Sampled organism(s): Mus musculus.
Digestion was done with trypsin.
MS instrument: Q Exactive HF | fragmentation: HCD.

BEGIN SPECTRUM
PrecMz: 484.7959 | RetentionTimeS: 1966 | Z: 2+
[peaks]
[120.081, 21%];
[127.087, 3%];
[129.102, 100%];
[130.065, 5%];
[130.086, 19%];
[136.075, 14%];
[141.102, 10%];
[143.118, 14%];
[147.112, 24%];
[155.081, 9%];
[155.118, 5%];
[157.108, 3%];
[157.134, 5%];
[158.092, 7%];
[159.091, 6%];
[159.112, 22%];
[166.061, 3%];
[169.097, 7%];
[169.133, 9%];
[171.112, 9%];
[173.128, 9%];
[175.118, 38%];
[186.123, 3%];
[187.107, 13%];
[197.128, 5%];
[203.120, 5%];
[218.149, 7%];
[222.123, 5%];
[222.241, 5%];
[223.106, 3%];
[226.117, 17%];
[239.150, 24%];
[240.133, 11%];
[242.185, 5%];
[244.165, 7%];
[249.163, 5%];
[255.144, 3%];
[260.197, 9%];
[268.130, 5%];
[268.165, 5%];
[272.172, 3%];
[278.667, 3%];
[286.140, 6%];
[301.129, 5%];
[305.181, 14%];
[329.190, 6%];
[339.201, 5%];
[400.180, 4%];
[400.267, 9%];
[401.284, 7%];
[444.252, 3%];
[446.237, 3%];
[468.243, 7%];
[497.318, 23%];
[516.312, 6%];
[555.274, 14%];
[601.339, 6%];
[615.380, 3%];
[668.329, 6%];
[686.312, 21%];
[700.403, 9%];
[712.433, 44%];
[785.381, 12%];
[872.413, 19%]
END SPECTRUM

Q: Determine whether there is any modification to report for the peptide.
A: None to report.

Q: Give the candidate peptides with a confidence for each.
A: QKPVDLLR
Assignment confidence: confident

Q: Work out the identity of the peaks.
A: y1 = 175.118 | y3 = 401.284 | y4 = 516.312 | y5 = 615.380 | y6 = 712.433 | y1-H2O = 157.108 | y1-NH3 = 158.092 | b2-H2O = 239.150 | b2-NH3 = 240.133

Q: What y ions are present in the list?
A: y1, y3, y4, y5 and y6.

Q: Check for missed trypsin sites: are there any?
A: No missed cleavages.